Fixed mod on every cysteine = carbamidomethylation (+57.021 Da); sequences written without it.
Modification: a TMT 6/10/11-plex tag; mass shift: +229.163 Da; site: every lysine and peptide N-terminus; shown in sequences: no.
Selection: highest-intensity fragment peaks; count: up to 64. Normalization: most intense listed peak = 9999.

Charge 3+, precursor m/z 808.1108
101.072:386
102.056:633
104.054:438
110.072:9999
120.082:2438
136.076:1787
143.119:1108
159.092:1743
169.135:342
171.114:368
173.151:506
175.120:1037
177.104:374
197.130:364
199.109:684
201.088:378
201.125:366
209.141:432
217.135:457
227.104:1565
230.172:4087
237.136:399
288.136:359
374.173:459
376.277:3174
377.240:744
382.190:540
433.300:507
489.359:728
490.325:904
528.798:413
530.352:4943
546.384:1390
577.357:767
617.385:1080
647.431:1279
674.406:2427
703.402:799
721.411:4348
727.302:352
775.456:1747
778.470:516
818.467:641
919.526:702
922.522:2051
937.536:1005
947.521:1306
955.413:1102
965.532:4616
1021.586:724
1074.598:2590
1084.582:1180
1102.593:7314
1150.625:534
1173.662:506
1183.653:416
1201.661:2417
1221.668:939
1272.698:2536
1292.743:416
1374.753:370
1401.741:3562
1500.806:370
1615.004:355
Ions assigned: none
Top hit: none found
Measured neutral mass: 2421.311 Da

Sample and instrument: Origin (species): Cupriavidus necator H16. Sample details: strain: H16; material: cells. enzyme=trypsin. Note that the instrument was Q Exactive. Charge deconvolution was applied to those fragments whose charge was readable.